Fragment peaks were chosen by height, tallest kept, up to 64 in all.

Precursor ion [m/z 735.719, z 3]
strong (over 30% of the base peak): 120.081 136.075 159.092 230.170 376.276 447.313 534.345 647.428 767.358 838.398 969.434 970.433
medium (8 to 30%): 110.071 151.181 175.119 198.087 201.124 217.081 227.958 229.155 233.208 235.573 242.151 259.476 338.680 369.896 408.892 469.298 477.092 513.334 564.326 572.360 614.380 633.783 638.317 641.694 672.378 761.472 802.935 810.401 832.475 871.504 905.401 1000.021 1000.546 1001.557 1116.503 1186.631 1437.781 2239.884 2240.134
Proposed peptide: [+229.1629]-TFC[+57.0215]EAMFQSLNLSAK[+229.1629]
Match probability: 99%
Could also be: none
Mods: a TMT 6/10/11-plex tag on the N-terminus, carbamidomethylation on C3 and a TMT 6/10/11-plex tag on K15; Elemental formula: C92[13C]8H159N21[15N]2O28S2; Calculated monoisotopic mass: 2204.1375 Da; Cleavages seen: 10 of 14; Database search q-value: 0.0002; Protein match: Myosin heavy chain 95F (jar, Q01989); Protein positions: 728-742; Residues whose order the peaks leave open: T1-C3, Q8-L10
Assigned peaks:
- 120.081: Imm-F
- 201.124: int(SL)
- 230.170: tag ion
- 376.276: y1
- 447.313: y2
- 534.345: y3
- 638.317: b3
- 647.428: y4
- 761.472: y5
- 767.358: b4
- 810.401: a5
- 838.398: b5
- 969.434: b6
- 970.433: b6 isotope
- 1116.503: b7

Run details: This one is from Drosophila melanogaster. 18-24 h embryos lysed in NP40 buffer; anti-HA magnetic bead IP; methanol/chloroform precipitation, trypsin digestion, TMT10plex labelling, pooled; MudPIT (C18/SCX) nanoLC-MS/MS with data-dependent HCD on Orbitrap. Sample conditions: material: embryos; time: 18-24 h after egg laying; extract: anti-HA immunoprecipitation; mixed conditions: BRWD3-HA IP and Oregon-R control IP, 3 replicates each. The enzyme used for digestion was trypsin. Spectra were acquired by HCD fragmentation; the instrument was Orbitrap Fusion.